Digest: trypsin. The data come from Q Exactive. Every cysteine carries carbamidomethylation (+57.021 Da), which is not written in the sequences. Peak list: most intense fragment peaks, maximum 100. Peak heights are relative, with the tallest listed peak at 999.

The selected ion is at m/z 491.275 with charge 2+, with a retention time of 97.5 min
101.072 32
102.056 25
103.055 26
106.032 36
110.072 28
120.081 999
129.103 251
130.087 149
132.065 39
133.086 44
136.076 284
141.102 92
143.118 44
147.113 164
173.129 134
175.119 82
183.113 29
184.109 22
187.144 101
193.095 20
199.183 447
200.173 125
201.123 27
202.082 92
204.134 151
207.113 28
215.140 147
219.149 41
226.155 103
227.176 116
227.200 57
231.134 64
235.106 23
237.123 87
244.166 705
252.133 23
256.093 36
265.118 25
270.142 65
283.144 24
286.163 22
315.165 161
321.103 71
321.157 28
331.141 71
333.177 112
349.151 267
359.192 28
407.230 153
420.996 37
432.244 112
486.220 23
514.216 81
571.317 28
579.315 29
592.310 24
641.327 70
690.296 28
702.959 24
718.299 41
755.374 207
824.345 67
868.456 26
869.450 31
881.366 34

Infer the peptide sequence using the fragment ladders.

Neutral mass 980.535 Da (precursor m/z 491.275, 2+).

With water plus a proton (19.018) as the starting point, the y ladder from the C-terminus reads:
y1 147.113: +128.095 = K
y2 244.166: +97.053 = P
y3 407.230: +163.064 = Y
y5 641.327: +234.097 = a gap that fits A + Y, or F + S, or H + P (order open)
y6 755.374: +114.047 = N
y7 868.456: +113.082 = L/I
The gap from the last y ion to the whole peptide (MH+) is 113.09, which corresponds to L/I

These singly charged ions give only part of the sequence: LLN<gap 234.097>YPK. Each L may be isoleucine.

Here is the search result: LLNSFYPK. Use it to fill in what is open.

SF weighs 234.100, for the gap of 234.097.
Total: 980.533 Da calculated, 980.535 Da from the precursor.

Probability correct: 99%
Peak identities: Imm-F = 120.081 | y1-H2O = 129.103 | y1-NH3 = 130.087 | Imm-Y = 136.076 | y1 = 147.113 | a2 = 199.183 | int(NS) = 202.082 | int(SF-CO) = 207.113 | y2-H2O = 226.155 | b2 = 227.176 | int(SF) = 235.106 | y2 = 244.166 | int(LNS) = 315.165 | int(NSF-H2O) = 331.141 | int(NSF) = 349.151 | y3 = 407.230 | y5 = 641.327 | y6 = 755.374 | y7 = 868.456